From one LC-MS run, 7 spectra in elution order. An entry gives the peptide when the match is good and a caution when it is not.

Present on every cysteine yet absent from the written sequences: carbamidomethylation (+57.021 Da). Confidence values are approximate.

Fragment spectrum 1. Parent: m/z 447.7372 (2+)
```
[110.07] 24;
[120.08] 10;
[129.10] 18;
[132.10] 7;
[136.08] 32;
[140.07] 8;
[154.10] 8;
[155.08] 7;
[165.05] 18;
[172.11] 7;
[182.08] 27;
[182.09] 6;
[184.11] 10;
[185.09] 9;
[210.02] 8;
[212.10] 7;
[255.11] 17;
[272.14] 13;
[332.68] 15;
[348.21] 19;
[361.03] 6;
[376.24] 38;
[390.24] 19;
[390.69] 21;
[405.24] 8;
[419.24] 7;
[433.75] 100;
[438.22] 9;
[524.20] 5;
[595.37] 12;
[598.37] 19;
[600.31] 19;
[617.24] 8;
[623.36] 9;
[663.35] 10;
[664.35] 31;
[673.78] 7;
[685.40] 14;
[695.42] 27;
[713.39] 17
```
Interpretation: none found

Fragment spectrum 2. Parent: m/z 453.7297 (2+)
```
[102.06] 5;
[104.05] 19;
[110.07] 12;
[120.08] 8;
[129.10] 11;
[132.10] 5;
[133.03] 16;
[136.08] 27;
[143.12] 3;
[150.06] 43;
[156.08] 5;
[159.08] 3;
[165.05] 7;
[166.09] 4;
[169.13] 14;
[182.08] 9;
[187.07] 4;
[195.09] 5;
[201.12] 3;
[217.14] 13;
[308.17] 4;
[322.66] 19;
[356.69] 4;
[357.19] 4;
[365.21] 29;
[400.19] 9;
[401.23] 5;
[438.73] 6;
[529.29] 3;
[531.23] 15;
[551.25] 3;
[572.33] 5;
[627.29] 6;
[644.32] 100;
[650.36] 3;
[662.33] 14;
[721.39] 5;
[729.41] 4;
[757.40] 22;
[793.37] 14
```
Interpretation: LMRQDLM [probable]
Theoretical neutral mass: 905.4463 Da
Fragment annotation: M immonium = 104.05; y(1) = 150.06; a(2) = 217.14; b(5)^2 = 322.66; internal-RQD = 400.19; b(3) = 401.23; b(4) = 529.29; internal-MRQD = 531.23; b(5)-NH3 = 627.29; b(5) = 644.32; y(5) = 662.33; a(6) = 729.41; b(6) = 757.40; y(6) = 793.37

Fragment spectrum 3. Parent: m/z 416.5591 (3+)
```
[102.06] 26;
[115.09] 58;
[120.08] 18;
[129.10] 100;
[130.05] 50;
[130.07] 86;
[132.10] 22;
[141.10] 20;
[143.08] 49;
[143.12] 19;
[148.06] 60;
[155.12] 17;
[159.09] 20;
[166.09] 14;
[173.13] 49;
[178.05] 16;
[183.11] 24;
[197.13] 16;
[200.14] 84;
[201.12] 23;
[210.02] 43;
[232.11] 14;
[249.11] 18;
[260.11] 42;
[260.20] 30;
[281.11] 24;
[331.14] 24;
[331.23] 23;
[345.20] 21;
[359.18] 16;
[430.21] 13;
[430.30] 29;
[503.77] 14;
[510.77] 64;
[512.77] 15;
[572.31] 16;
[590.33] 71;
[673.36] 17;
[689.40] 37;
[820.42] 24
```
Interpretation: NLSIKKEWTE [probable]
Theoretical neutral mass: 1246.6558 Da
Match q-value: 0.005
Species: Homo sapiens
Fragment annotation: E immonium = 102.06; y(1)-H2O = 130.05; y(1) = 148.06; W immonium = 159.09; a(2) = 200.14; y(2) = 249.11; y(8)^2 = 510.77; y(6) = 820.42

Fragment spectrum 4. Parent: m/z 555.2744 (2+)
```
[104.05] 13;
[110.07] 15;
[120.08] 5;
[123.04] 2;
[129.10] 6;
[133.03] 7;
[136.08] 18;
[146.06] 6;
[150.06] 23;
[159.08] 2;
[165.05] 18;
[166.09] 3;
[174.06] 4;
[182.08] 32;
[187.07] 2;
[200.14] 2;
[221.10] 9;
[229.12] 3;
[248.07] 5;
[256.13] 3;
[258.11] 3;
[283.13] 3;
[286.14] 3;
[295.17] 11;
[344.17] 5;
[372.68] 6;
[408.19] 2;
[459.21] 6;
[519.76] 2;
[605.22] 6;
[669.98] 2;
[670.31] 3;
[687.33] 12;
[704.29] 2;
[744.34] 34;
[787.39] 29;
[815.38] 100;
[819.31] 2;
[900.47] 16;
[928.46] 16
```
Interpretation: RCAALDGAIY [probable]
Theoretical neutral mass: 1108.5335 Da
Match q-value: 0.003
Species: Homo sapiens
Fragment annotation: Y immonium = 136.08; y(1) = 182.08; internal-LD = 229.12; internal-LDG = 286.14; y(2) = 295.17; b(6)^2 = 344.17; b(7)^2 = 372.68; b(8)^2 = 408.19; b(4) = 459.21; b(6) = 687.33; b(7) = 744.34; a(8) = 787.39; b(8) = 815.38; a(9) = 900.47; b(9) = 928.46

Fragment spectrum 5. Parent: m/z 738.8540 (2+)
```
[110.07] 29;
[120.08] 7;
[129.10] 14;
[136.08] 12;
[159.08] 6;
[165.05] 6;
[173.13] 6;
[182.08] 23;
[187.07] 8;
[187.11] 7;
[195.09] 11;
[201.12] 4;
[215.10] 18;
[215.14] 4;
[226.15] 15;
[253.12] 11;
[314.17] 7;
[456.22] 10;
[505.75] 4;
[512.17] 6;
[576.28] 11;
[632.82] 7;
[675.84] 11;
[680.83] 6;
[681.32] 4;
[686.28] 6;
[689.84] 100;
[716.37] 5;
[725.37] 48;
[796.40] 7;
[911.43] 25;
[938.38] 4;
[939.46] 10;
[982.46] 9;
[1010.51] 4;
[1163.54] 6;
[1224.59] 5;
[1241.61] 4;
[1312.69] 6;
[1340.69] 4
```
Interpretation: VDVPKPGMDVADAY [probable]
Theoretical neutral mass: 1475.6966 Da
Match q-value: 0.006
Species: Homo sapiens
Fragment annotation: Y immonium = 136.08; y(1) = 182.08; a(2) = 187.11; b(2) = 215.10; y(2) = 253.12; b(3) = 314.17; b(9) = 939.46; y(11) = 1163.54; b(12) = 1224.59

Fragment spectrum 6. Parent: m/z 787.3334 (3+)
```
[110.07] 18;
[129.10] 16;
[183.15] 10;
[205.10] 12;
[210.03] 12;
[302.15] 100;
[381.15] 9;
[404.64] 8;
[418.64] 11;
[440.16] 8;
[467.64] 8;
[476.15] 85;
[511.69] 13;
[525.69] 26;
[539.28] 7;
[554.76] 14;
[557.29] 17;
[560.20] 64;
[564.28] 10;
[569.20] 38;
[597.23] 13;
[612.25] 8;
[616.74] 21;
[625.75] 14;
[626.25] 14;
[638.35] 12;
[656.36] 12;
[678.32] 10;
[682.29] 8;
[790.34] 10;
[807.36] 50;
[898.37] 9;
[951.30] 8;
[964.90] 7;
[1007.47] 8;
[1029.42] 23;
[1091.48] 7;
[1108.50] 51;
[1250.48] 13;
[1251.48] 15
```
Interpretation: none found

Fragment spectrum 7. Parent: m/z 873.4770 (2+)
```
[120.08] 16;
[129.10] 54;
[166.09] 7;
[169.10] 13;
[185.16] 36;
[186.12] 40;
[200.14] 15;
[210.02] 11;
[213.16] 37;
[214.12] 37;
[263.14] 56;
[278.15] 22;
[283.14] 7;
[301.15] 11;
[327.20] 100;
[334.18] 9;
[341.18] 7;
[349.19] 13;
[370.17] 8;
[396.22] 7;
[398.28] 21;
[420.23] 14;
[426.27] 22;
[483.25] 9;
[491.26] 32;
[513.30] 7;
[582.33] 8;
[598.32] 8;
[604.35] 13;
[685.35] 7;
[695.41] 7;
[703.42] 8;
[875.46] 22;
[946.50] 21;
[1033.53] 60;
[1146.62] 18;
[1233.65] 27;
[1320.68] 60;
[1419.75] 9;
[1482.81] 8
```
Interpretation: unidentified

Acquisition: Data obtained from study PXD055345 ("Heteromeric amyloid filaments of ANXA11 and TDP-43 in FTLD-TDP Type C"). The biological source of the sample is Homo sapiens. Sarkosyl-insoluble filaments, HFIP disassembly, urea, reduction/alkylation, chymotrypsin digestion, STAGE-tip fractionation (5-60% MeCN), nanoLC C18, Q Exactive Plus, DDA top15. The sample: material: prefrontal cortex, sarkosyl-insoluble filament extract; clinical group: FTLD-TDP type C; extract: sarkosyl-insoluble, chymotrypsin digest; fraction: 2. Peptides were generated by digestion with chymotrypsin. Run on Q Exactive Plus, fragmented with HCD.